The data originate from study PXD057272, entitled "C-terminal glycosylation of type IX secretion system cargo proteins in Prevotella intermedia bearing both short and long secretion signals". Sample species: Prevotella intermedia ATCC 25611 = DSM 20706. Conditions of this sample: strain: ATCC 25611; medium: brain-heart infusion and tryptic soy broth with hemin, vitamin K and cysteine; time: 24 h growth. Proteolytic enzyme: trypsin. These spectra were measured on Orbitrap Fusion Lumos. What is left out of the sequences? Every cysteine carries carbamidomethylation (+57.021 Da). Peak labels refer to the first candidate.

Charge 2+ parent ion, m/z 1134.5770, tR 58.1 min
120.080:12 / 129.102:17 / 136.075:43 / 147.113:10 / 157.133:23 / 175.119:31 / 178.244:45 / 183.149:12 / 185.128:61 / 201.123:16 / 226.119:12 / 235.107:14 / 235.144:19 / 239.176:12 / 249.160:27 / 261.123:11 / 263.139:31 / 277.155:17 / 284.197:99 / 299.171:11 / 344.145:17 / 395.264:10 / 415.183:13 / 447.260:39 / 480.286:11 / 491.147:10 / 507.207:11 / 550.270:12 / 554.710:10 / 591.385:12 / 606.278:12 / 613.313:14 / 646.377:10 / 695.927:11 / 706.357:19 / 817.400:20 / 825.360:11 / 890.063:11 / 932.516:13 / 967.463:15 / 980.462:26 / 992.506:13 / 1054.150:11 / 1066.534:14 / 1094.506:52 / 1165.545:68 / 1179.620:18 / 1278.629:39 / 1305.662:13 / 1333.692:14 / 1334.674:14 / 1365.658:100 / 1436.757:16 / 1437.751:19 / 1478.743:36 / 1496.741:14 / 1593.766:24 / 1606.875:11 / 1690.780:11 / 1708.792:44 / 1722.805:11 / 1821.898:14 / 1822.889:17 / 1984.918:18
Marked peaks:
m/z 1365.658: y11
m/z 284.197: b3
m/z 1165.545: y9
m/z 185.128: b2
m/z 1094.506: y8
m/z 1708.792: y14
m/z 136.075: imm(Y)
m/z 447.260: b4
m/z 1278.629: y10
m/z 1478.743: y12
m/z 175.119: y1
m/z 263.139: internal VY
m/z 249.160: internal YI-CO
m/z 980.462: y7
m/z 1593.766: y13
m/z 157.133: a2
m/z 817.400: y6
m/z 235.144: internal VY-CO
m/z 277.155: internal YI
m/z 344.145: internal IDD
m/z 201.123: internal IS
m/z 613.313: y4
m/z 120.080: imm(F)
m/z 299.171: internal LAN
m/z 1690.780: y14-H2O
m/z 507.207: internal YIDD
Peptide candidates:
1) AIVYIDDISLANYGFQFYR [90%]
Modified residues: none
Elemental formula: C108H154N24O30
Monoisotopic mass: 2267.1263 Da
Precursor mass error: +5.8 ppm
Matched intensity: 63%
Backbone bonds with an ion: 14 of 18
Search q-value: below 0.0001
Observed mass: 2267.139 Da
Residues the ladder does not order: A1-I2, G14-F15, Q16-Y18